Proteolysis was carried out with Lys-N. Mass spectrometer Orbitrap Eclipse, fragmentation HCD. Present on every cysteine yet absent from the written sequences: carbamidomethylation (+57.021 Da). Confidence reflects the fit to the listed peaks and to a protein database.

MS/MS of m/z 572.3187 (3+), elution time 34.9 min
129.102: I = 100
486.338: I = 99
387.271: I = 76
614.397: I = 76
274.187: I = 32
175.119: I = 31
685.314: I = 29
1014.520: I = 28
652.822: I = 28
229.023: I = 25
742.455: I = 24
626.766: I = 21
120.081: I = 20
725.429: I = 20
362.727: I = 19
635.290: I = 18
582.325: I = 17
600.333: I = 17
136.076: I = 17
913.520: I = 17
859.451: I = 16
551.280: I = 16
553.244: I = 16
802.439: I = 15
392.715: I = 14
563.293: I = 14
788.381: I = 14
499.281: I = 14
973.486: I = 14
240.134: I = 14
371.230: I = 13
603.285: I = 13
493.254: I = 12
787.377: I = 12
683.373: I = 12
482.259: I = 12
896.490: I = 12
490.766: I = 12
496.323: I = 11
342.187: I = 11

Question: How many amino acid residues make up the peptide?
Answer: It has 15 residues.

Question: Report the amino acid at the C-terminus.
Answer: Arginine, symbol R.

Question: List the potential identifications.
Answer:
  KEIQTTTGNQQVLVR, high, 99%

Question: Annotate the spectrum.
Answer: {"175.119": "y1", "240.134": "b2-H2O", "274.187": "y2", "342.187": "b6-H2O^2", "371.230": "b3", "387.271": "y3", "392.715": "b7-H2O^2", "482.259": "b4-NH3", "486.338": "y4", "499.281": "b4", "551.280": "b10^2", "582.325": "b5-H2O", "600.333": "b5", "614.397": "y5", "683.373": "b6-H2O", "725.429": "y6-NH3", "742.455": "y6", "859.451": "b8", "896.490": "y8-NH3", "913.520": "y8", "973.486": "b9"}

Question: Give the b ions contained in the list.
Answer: b3, b4, b5, b8, b9 and b10.